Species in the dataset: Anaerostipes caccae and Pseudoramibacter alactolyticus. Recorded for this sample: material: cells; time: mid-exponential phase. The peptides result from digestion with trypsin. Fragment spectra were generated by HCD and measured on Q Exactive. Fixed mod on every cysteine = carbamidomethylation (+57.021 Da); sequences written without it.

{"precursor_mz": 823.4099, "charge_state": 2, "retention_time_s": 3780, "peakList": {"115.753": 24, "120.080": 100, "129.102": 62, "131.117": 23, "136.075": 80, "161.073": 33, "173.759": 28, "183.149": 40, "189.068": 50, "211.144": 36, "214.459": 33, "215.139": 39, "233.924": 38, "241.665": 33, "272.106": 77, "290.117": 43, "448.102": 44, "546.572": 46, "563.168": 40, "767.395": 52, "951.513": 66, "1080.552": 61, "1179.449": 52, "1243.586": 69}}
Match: GMTLYEALQSLYEK
Est. probability: 90%
Theoretical neutral mass: 1644.8069 Da; Error: -1.0 ppm; Explained intensity: 45%; Bonds covered: 5 of 13; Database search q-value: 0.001; From protein: phosphoglucomutase (alpha-D-glucose-1,6-bisphosphate-dependent) (HMP0721_1750, E6MIB5); Protein positions: 425-438; Protein's organism: Pseudoramibacter alactolyticus; Observed mass: 1644.805 Da; Order not fixed by the main ion series: G1-M2, L4-Y5, A7-L8, Q9-K14
What each peak is: 129.102 y1-H2O, 136.075 imm(Y), 161.073 a2, 189.068 b2, 272.106 b3-H2O, 290.117 b3, 767.395 y6, 951.513 y8, 1080.552 y9